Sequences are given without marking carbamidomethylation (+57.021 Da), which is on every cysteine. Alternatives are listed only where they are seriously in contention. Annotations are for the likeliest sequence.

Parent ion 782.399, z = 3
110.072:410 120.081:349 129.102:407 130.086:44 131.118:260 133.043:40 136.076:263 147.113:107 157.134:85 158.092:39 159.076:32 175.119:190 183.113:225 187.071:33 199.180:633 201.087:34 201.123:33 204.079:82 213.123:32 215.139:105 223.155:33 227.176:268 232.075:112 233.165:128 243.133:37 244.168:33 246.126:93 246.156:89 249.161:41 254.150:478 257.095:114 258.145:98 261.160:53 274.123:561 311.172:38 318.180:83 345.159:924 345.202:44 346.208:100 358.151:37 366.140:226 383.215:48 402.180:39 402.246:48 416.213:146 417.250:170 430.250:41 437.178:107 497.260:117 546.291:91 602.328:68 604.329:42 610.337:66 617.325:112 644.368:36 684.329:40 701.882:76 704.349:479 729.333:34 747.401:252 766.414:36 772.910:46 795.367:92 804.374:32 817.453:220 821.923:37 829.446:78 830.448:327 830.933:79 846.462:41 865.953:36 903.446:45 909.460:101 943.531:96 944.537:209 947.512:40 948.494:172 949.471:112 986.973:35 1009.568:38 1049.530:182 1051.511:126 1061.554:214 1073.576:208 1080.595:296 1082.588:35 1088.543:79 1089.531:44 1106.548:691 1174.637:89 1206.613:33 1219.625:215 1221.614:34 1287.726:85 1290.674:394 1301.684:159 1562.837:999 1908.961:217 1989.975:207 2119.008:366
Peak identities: 175.119 y(1); 246.156 y(2); 383.215 y(3); 497.260 y(4); 610.337 y(5); 747.401 y(6); 846.462 y(7); 947.512 y(8); 1061.554 y(9); 1174.637 y(10); 1287.726 y(11); 644.368 y(11)++; 701.882 y(12)++; 830.448 y(14)++; 865.953 y(15)++; 909.460 y(16)++; 1989.975 y(18); 2119.008 y(19); 227.176 b(2); 158.092 y(1)-NH3; 829.446 y(7)-NH3; 821.923 y(14)-NH3++; 986.973 y(18)-NH3++; 1051.511 y(19)-NH3++; 199.180 a(2); 110.072 imm(H)
Likeliest peptide: LLEGDSAEQDLLNTVHINHAR (99%)
Modifications: none
Molecular formula: C99H161N31O35
Monoisotopic mass: 2344.1771 Da
Intensity explained: 26%
Cleavages seen: 17 of 20
Neutral mass: 2344.175 Da
Stretches of unproven order: G4-D5, E8-Q9

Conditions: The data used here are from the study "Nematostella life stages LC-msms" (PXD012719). Organism of origin: Nematostella vectensis. The protease used was trypsin. Instrument = Q Exactive. Fragment m/z values are singly charged equivalents where a charge could be assigned, and as recorded otherwise.